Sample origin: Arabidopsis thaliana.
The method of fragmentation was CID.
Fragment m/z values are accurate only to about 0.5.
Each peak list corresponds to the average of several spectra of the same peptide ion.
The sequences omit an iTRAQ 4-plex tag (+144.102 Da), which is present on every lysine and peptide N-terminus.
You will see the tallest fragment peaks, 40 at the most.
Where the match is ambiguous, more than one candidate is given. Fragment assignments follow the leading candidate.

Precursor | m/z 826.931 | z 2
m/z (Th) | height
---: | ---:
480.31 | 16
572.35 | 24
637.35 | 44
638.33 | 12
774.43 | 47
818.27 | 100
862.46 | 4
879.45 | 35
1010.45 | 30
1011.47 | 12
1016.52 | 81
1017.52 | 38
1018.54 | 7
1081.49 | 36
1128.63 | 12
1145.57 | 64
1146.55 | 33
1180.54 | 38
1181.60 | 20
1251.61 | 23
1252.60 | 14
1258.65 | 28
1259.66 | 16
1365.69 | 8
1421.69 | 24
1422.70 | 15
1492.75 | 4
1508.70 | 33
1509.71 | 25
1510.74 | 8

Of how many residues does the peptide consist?
14 amino acid residues.

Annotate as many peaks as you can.
a3+ at 480.31; y6+ at 572.35; b4+ at 637.35; b4+ isotope at 638.33; y8+ at 774.43; prec-H2O++ at 818.27; b6-NH3+ at 862.46; b6+ at 879.45; b7+ at 1010.45; b7+ isotope at 1011.47; y10+ at 1016.52; y10+ isotope at 1017.52; b8+ at 1081.49; y11-NH3+ at 1128.63; y11+ at 1145.57; y11+ isotope at 1146.55; b9+ at 1180.54; b9+ isotope at 1181.60; b10+ at 1251.61; b10+ isotope at 1252.60; y12+ at 1258.65; y12+ isotope at 1259.66; y13+ or b12+ at 1421.69

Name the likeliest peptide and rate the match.
SYLENQMAVALGGR [firm]

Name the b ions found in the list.
b4, b6, b7, b8, b9 and b10.

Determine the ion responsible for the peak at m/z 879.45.
m/z 879.45 is assigned as b6+, that is, the first 6 residues (SYLENQ), charge 1+.